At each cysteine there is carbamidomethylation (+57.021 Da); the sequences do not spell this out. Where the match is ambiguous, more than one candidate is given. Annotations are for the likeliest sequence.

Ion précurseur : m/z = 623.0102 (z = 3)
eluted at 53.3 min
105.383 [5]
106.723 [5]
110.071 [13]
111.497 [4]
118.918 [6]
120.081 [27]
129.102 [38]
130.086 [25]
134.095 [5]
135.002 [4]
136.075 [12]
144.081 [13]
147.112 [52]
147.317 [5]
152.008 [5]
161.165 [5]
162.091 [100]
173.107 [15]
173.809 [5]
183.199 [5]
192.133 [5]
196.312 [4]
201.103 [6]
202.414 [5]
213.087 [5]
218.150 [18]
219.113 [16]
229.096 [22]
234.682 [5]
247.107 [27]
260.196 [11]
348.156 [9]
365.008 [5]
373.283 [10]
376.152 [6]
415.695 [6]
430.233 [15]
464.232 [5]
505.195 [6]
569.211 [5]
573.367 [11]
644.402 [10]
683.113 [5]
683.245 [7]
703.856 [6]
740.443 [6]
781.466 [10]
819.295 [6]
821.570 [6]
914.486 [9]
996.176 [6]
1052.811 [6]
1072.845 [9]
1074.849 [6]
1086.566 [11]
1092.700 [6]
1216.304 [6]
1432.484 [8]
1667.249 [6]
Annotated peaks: 147.112 = y1, 260.196 = y2, 373.283 = y3, 573.367 = y5, 644.402 = y6, 781.466 = y7, 247.107 = b2, 376.152 = b3, 505.195 = b4, 1086.566 = b9, 129.102 = y1-H2O, 130.086 = y1-NH3, 229.096 = b2-H2O, 162.091 = a1, 219.113 = a2, 348.156 = a3, 110.071 = immonium H, 120.081 = immonium F
Plausible peptides:
1) [+42.0106]-FGEEIARLQHAAELIK (prob. 0.99)
PTMs: acetylation on the N-terminus
Theoretical neutral mass: 1865.9999 Da
Error: +4.7 ppm
Explained intensity: 59%
Bond coverage: 9 of 15
Stretches of unproven order: F1-G2, I5-Q9, A12-E13

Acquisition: The sample material stems from Homo sapiens. Digestion of the proteins employed trypsin. The fragments were produced by HCD.